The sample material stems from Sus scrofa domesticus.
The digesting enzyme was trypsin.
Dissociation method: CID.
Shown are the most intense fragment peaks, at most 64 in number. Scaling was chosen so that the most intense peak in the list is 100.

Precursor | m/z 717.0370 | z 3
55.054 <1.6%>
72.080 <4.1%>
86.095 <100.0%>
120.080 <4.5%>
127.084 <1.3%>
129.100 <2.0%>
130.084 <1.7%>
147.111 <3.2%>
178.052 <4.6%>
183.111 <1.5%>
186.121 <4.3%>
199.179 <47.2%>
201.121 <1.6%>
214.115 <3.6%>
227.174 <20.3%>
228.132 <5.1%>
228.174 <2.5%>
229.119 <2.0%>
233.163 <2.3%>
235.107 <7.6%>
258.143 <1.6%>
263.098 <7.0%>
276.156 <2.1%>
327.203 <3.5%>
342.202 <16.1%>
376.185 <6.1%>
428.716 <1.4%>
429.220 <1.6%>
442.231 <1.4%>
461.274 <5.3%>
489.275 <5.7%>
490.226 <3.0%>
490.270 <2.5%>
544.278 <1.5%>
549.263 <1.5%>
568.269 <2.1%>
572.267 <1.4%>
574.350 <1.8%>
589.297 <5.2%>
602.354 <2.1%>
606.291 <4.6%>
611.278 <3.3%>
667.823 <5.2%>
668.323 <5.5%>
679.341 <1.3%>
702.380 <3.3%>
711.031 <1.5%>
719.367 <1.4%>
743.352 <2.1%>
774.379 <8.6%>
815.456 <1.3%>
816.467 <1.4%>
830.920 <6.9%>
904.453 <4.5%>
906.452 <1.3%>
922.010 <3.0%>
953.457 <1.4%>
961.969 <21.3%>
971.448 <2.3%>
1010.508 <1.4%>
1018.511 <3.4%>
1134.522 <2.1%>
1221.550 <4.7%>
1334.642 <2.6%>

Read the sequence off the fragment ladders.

A neutral mass of 2148.089 Da follows from the precursor at m/z 717.0370 with charge 3+.

y series, C-terminal residue first, counted from water plus a proton (19.018):
y1 147.111: +128.093 = K
y2 276.156: +129.045 = E
y4 549.263: +273.107 = a gap consistent with C(+57.02) + L/I, or S + W
y5 606.291: +57.028 = G
y6 743.352: +137.061 = H
y8 971.448: +228.096 = a gap consistent with D + L/I, or E + V, or M + P, or N + N
y9 1134.522: +163.074 = Y
y10 1221.550: +87.028 = S
y11 1334.642: +113.092 = L/I
Step from the last y ion to MH+: 814.45 = a gap that this step does not resolve

b series, N-terminal residue first, counted from a proton (1.007):
b2 227.174: +226.167 = possibly L/I + L/I
b3 342.202: +115.028 = D
b4 489.275: +147.073 = F
b5 602.354: +113.079 = L/I
b7 815.456: +213.102 = a gap consistent with N + V

Reading, N- to C-terminus: (226.167 Da)DFL(213.102 Da)LSY(228.096 Da)HG(273.107 Da)EK (unresolved stretches are given as masses). L stands for leucine or isoleucine, which have the same mass.

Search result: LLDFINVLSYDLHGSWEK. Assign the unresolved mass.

- LL: calculated 226.168, observed 226.167
- NV: calculated 213.111, observed 213.102
- DL: calculated 228.111, observed 228.096
- SW: calculated 273.111, observed 273.107
The peptide's calculated mass is 2148.089 Da.

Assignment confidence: high
Labelled peaks: 86.095 is immonium L/I, 199.179 is a(2), 961.969 is y(16) 2+, 227.174 is b(2), 342.202 is b(3), 774.379 is y(13) 2+, 830.920 is y(14) 2+, 376.185 is internal LDF, 489.275 is b(4), 668.323 is y(11) 2+ isotope, 461.274 is a(4), 667.823 is y(11) 2+, 228.132 is internal IN, 1221.550 is y(10), 606.291 is y(5), 120.080 is immonium F, 904.453 is y(15) 2+, 72.080 is immonium V, 327.203 is internal INV, 1018.511 is y(17) 2+, 611.278 is y(10) 2+, 147.111 is y(1), 490.226 is internal DFIN, 1334.642 is y(11), 971.448 is y(8), 602.354 is b(5), 743.352 is y(6), 1134.522 is y(9), 276.156 is y(2), 229.119 is internal LD, 129.100 is y(1)-H2O, 130.084 is y(1)-NH3, 258.143 is y(2)-H2O, 711.031 is precursor-H2O 3+, 549.263 is y(4), 953.457 is y(8)-H2O, 428.716 is y(7) 2+, 815.456 is b(7), 679.341 is y(17) 3+